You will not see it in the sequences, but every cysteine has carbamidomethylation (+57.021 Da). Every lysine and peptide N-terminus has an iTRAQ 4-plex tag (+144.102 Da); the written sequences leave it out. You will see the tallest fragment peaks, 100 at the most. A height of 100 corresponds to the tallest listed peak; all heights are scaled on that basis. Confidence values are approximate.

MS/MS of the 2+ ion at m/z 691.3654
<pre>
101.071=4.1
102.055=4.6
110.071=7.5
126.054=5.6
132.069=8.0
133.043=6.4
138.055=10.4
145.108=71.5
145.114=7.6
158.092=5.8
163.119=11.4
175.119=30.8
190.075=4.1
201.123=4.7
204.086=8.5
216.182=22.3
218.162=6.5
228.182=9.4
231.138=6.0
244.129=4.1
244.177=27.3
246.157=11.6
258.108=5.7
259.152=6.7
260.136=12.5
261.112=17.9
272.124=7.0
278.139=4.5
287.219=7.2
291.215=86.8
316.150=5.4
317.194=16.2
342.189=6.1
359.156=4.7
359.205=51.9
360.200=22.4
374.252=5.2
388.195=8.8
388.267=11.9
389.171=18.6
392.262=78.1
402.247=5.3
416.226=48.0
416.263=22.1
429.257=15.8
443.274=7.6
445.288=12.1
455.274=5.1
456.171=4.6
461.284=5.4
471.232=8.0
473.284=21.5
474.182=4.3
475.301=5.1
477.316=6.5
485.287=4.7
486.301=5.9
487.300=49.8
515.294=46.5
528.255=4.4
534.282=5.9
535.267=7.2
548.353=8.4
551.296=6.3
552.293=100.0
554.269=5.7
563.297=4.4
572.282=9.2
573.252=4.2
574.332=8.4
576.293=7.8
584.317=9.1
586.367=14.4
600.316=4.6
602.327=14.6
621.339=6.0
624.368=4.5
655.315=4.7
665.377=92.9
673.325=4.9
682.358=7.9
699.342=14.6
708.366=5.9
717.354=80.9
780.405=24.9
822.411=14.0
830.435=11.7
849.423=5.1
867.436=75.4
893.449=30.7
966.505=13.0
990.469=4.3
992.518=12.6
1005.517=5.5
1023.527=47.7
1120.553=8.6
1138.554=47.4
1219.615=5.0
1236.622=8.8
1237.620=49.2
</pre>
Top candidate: VDGVSDICTK (99%)
PTMs: only the fixed ones
Intensity explained: 63%
Backbone bonds with an ion: 9 of 9
Protein's organism: Mus musculus
Peak labels:
- Imm-C(cam), 133.043
- whole tag, 145.108
- a1, 216.182
- internal GVS, 244.129
- b1, 244.177
- internal DGV, 272.124
- y1, 291.215
- internal SDI, 316.150
- internal DGVS, 359.156
- b2, 359.205
- y2-H2O, 374.252
- y2, 392.262
- b3, 416.226
- a4, 487.300
- b4, 515.294
- y3-H2O, 534.282
- y3-NH3, 535.267
- y3, 552.293
- a5, 574.332
- b5-H2O, 584.317
- b5, 602.327
- y4, 665.377
- prec-H2O++, 682.358
- b6-H2O, 699.342
- b6, 717.354
- y5, 780.405
- b7, 830.435
- y6-H2O, 849.423
- y6, 867.436
- y7, 966.505
- b8, 990.469
- y8-H2O, 1005.517
- y8, 1023.527
- y9-H2O, 1120.553
- y9, 1138.554

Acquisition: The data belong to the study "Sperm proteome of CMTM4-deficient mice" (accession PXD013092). Sample species: Mus musculus. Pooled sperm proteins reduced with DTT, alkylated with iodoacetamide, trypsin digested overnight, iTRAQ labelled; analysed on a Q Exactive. Sample conditions: material: sperm; itraq mix: Cmtm4 knockout and wild type. Cleaved with trypsin. MS instrument: Q Exactive.